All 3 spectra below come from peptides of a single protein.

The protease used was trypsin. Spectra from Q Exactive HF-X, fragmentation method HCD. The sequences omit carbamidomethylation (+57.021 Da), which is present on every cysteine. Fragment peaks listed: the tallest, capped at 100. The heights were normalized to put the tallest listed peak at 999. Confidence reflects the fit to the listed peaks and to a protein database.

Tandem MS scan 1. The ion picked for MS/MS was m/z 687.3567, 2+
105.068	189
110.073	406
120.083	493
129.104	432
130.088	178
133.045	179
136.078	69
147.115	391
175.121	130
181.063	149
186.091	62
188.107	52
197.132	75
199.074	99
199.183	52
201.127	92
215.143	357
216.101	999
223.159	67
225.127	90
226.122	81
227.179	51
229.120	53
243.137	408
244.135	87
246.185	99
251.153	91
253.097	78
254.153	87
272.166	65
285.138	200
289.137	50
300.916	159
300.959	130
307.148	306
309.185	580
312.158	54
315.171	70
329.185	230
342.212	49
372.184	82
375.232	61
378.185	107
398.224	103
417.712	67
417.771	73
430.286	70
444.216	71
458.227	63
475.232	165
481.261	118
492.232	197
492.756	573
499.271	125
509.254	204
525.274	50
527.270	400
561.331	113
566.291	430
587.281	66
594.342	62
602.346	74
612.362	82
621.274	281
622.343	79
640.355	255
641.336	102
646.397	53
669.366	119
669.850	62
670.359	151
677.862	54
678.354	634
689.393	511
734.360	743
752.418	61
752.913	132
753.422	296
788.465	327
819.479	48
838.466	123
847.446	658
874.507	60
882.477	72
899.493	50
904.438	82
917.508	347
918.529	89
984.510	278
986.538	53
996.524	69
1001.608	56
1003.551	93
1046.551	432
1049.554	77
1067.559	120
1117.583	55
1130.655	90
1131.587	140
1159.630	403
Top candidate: ELFHIIENACK
How sure: firm, 99%
Other candidates: none
Fragment ions:
110.073 immonium H
120.083 immonium F
129.104 y1-H2O
130.088 y1-NH3
133.045 immonium C(cam)
147.115 y1
186.091 internal NA
199.183 internal II-CO
215.143 a2
223.159 internal HI-CO
225.127 b2-H2O
227.179 internal II
243.137 b2
251.153 internal HI
285.138 internal FH
289.137 y2-H2O
307.148 y2
378.185 y3
398.224 internal LFH
492.232 y4
492.756 y8²⁺
499.271 a4
509.254 b4-H2O
525.274 b9-H2O²⁺
527.270 b4
566.291 y9²⁺
612.362 a5
621.274 y5
622.343 b5-H2O
640.355 b5
678.354 precursor-H2O²⁺
734.360 y6
847.446 y7
882.477 b7
984.510 y8
996.524 b8
1049.554 b9-H2O
1067.559 b9
1131.587 y9

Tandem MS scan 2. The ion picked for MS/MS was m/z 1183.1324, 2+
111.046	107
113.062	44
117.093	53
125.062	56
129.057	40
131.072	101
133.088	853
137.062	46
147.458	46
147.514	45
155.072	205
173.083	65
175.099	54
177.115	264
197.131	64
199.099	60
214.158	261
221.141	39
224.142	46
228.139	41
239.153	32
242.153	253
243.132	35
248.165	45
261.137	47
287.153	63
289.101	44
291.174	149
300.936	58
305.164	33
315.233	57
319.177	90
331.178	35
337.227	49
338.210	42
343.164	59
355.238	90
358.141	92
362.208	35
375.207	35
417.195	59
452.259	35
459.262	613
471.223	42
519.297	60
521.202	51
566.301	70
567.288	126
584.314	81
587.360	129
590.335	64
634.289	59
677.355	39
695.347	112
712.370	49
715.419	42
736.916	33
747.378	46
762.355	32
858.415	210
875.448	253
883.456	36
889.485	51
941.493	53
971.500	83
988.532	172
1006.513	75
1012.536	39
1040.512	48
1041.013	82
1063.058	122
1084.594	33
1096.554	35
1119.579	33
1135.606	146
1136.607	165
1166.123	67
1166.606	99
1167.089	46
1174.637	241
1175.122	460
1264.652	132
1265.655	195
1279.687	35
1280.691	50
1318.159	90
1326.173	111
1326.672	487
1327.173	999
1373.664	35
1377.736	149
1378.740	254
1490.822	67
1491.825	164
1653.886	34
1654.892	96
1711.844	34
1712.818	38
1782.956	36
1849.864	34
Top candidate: QIINDQYILEFICQKPNTK
How sure: firm, 99%
Other candidates: none
Fragment ions:
214.158 a2
224.142 b2-H2O
242.153 b2
248.165 y2
337.227 b3-H2O
338.210 b3-NH3
343.164 internal IND
355.238 b3
358.141 internal NDQ
362.208 y3
417.195 internal CQK
452.259 b4-NH3
459.262 y4
471.223 internal INDQ
521.202 internal NDQY
566.301 b5-H2O
567.288 b5-NH3
584.314 b5
587.360 y5
695.347 b6-NH3
712.370 b6
715.419 y6
736.916 y12-H2O²⁺
858.415 b7-NH3
875.448 y7
971.500 b8-NH3
988.532 y8
1135.606 y9
1136.607 y9+i
1264.652 y10
1265.655 y10+i
1377.736 y11
1490.822 y12
1653.886 y13

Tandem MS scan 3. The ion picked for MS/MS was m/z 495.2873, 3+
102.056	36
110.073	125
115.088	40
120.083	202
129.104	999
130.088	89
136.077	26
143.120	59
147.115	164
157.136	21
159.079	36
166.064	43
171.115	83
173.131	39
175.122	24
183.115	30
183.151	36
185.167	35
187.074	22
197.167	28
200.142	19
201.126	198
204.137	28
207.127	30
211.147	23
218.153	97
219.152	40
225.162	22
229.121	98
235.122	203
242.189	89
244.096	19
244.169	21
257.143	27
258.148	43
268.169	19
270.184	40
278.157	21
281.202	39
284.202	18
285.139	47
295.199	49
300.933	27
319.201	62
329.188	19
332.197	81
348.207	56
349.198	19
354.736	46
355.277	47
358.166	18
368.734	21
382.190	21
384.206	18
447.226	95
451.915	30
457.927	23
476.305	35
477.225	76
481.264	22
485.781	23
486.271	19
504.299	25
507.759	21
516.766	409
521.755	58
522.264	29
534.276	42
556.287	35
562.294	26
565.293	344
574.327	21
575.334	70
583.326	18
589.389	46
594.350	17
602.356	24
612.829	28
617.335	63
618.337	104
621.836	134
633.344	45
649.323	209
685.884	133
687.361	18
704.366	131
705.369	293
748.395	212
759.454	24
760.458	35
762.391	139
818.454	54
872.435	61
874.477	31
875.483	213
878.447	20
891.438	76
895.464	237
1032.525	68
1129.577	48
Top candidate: LKLPHFVSNETAK
How sure: firm, 99%
Other candidates: none
Fragment ions:
102.056 immonium E
110.073 immonium H
120.083 immonium F
129.104 y1-H2O
130.088 y1-NH3
147.115 y1
183.151 internal LP-CO
200.142 y2-H2O
201.126 y2-NH3
207.127 internal PH-CO
211.147 internal LP
218.153 y2
225.162 b2-NH3
235.122 internal PH
242.189 b2
244.096 internal NE
257.143 internal HF-CO
285.139 internal HF
295.199 b5²⁺
319.201 y3
348.207 internal LPH
355.277 b3
368.734 b6²⁺
382.190 internal PHF
384.206 internal HFV
476.305 internal KLPH
481.264 internal PHFV
507.759 y9-H2O²⁺
516.766 y9²⁺
556.287 y10-H2O²⁺
562.294 y5
565.293 y10²⁺
574.327 b10-H2O²⁺
583.326 b10²⁺
589.389 b5
612.829 y11-H2O²⁺
621.836 y11²⁺
649.323 y6
685.884 y12²⁺
748.395 y7
895.464 y8
1032.525 y9
1129.577 y10

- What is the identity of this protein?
  Carbamoyl-phosphate synthase small subunit (CKN69_01940, A0A5F0MX12, Carnobacterium divergens).

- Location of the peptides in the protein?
  LKLPHFVSNETAK (74-86), ELFHIIENACK (219-229), QIINDQYILEFICQKPNTK (295-313).

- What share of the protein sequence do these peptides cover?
  Residue count: 43 covered of 356 total (12%).